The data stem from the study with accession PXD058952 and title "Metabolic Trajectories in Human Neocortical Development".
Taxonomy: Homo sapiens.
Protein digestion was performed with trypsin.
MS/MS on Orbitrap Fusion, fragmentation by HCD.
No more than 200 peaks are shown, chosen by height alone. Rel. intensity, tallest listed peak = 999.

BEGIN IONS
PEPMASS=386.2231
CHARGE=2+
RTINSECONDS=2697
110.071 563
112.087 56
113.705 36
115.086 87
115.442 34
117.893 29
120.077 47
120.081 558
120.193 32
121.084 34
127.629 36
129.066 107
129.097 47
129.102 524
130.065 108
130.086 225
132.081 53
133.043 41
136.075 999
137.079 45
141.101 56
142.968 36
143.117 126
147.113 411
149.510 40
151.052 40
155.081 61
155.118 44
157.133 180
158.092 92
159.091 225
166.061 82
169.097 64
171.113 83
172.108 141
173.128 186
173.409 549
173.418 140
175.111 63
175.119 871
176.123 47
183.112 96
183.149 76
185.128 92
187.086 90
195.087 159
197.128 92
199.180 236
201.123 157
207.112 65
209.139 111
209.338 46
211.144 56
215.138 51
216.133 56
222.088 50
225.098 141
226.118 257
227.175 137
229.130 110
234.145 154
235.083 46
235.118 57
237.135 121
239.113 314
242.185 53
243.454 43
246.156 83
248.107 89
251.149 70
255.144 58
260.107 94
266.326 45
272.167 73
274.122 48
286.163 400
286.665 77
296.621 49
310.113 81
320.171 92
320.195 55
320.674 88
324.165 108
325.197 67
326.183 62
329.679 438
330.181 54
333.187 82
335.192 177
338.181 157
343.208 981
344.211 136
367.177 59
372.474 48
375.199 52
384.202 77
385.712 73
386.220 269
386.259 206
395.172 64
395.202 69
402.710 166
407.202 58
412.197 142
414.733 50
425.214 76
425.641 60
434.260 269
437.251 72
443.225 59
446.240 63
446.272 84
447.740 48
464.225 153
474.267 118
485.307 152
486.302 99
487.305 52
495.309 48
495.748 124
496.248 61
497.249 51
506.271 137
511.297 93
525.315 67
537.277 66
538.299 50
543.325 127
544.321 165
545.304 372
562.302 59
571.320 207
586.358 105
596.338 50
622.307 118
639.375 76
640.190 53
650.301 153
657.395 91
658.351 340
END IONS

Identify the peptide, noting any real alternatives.
- LSHVTSK	confident

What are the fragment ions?
m/z 147.113: y1+
m/z 234.145: y2+
m/z 335.192: y3+
m/z 434.260: y4+
m/z 571.320: y5+
m/z 286.163: y5++
m/z 658.351: y6+
m/z 329.679: y6++
m/z 201.123: b2+
m/z 338.181: b3+
m/z 437.251: b4+
m/z 538.299: b5+
m/z 129.102: y1-H2O+
m/z 130.086: y1-NH3+
m/z 216.133: y2-H2O+
m/z 183.112: b2-H2O+
m/z 320.171: b3-H2O+
m/z 173.128: a2+
m/z 386.220: parent++
m/z 324.165: int SHV
m/z 425.214: int SHVT
m/z 110.071: imm. H
m/z 286.665: y5++ M+1
m/z 330.181: y6++ M+1